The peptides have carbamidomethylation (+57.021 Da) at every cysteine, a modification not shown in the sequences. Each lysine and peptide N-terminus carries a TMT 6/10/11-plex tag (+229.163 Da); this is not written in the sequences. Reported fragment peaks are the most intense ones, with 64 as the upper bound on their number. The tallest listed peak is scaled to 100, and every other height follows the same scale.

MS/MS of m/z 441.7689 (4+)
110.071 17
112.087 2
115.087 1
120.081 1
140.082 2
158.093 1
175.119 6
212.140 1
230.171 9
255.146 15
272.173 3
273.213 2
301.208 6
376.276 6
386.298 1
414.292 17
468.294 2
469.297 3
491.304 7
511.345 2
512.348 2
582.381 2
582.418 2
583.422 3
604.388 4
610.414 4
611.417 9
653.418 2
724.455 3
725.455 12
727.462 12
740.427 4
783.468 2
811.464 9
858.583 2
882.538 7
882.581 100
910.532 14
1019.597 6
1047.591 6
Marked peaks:
- Imm-H, 110.071
- b6+, 910.532
- b5+, 811.464
- intact tag, 230.171
- p++, 882.538
- y2+, 491.304
- a7+, 1019.597
- y1+, 376.276
- b7+, 1047.591
- y3+, 604.388
- b4+, 740.427
- a5+, 783.468
- y6-H2O++, 468.294
- Imm-R-NH3, 112.087
Candidates, best first: {"RQPEAVHLLDK": "99%"}
Elemental formula: C73[13C]8H136N20[15N]2O21 | Monoisotopic mass: 1763.0459 Da | Precursor mass error: +0.3 ppm | Matched intensity: 31% | Cleavages seen: 7 of 10 | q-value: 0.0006 | Neutral mass: 1763.046 Da

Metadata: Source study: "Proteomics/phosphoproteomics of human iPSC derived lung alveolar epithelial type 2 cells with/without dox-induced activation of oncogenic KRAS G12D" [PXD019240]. The sample derives from Homo sapiens. Sample conditions: strain: iPSC line with NKX2-1 GFP and SFTPC tdTomato reporters; material: iPSC-derived alveolar epithelial type 2 cells; genotype: doxycycline-inducible KRAS G12D in AAVS1; extract: whole proteome; tmt mix: doxycycline vs vehicle. The proteins underwent trypsin digestion. For these measurements the instrument was Q Exactive HF-X. These are deconvoluted peaks, so an ion of higher charge, the precursor included, can appear at its 1+ m/z.